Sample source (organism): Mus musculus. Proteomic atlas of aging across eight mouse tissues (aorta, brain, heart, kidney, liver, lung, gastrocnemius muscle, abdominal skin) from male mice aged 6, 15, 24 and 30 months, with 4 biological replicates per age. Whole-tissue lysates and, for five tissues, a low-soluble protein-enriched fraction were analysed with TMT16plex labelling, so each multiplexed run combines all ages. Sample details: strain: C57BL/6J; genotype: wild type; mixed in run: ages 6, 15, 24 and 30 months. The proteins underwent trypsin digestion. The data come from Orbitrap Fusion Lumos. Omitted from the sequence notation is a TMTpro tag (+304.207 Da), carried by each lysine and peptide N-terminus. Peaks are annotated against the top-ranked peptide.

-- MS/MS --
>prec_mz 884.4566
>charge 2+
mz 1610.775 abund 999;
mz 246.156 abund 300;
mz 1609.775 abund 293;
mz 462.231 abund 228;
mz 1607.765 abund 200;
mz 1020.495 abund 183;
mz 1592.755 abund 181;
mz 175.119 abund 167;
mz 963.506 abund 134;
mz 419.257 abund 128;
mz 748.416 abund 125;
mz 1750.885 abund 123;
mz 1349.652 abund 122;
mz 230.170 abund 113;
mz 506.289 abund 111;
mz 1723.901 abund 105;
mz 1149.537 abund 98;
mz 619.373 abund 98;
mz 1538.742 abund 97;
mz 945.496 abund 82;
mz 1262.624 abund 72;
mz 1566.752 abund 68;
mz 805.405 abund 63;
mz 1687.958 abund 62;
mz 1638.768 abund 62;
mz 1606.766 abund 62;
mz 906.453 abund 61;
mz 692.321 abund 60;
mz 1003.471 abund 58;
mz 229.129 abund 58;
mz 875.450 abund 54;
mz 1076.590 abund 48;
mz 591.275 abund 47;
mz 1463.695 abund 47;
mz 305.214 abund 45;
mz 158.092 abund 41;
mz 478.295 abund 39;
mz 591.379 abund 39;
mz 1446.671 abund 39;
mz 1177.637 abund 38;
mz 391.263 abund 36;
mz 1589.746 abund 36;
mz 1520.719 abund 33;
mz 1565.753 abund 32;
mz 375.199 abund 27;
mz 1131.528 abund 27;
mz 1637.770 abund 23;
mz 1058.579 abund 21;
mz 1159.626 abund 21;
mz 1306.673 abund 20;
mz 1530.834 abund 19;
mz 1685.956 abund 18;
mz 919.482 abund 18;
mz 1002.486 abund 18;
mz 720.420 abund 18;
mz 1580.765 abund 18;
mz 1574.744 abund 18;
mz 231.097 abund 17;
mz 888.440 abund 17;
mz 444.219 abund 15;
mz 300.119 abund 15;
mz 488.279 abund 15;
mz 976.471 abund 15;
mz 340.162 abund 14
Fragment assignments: y1 +R at 175.119, y2 +A at 246.156, y3 +E at 375.199, y4 +S at 462.231, y5 +E at 591.275, y6 +T at 692.321, y7 +L at 805.405, y8 +T at 906.453, y9 +N at 1020.495, y10 +E at 1149.537, y11 +L at 1262.624, y12 +S at 1349.652, b1 +N at 419.257, b2 +S at 506.289, b3 +L at 619.373, b4 +E at 748.416, b6 +NT at 963.506, b7 +L at 1076.590, b8 +T at 1177.637, b9 +E at 1306.673, y1-NH3 at 158.092, y2-NH3 at 229.129, y4-H2O at 444.219, y8-H2O at 888.440, y9-H2O at 1002.486, y9-NH3 at 1003.471, y10-H2O at 1131.528, b2-H2O at 488.279, b6-H2O at 945.496, b7-H2O at 1058.579, b8-H2O at 1159.626, a1 at 391.263, a2 at 478.295, a3 at 591.379, a4 at 720.420, parent-H2O²⁺ at 875.450, int TE at 231.097, tag ion at 305.214
Possible sequences: {"NSLENTLTESEAR": "99%"}
Error: +0.9 ppm; Explained intensity: 50%; Backbone bonds with an ion: 12 of 12; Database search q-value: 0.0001; Precursor neutral mass: 1766.899 Da; Order taken from the database: none